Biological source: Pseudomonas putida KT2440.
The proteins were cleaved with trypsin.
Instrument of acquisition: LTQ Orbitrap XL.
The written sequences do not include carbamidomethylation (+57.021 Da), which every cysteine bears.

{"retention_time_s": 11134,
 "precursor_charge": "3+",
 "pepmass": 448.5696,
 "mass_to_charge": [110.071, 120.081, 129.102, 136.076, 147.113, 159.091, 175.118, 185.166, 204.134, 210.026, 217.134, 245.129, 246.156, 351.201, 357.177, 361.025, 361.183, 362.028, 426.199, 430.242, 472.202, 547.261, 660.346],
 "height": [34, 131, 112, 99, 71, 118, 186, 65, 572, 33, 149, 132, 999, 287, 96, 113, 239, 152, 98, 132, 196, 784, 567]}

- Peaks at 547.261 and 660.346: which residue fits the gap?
  A difference of 113.085 is observed; it matches leucine or isoleucine (L/I), residue mass 113.084.

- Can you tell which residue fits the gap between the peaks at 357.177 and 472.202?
  The two peaks differ by 115.025; this matches aspartate (D), residue mass 115.027.

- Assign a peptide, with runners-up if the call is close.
  LGADDLVIWDAR (firm, 99%)

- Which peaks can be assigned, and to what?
  175.12	y1
246.16	y2
361.18	y3
547.26	y4
660.35	y5
357.18	b4
472.20	b5
159.09	Imm-W

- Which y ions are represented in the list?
  y1, y2, y3, y4 and y5.

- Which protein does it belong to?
  Sulfurtransferase (rhdA, Q88DC0), residues 156 to 167.

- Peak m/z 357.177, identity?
  For m/z 357.177, the assignment is b4: the first 4 residues (LGAD), charge 1+.

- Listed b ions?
  b4 and b5.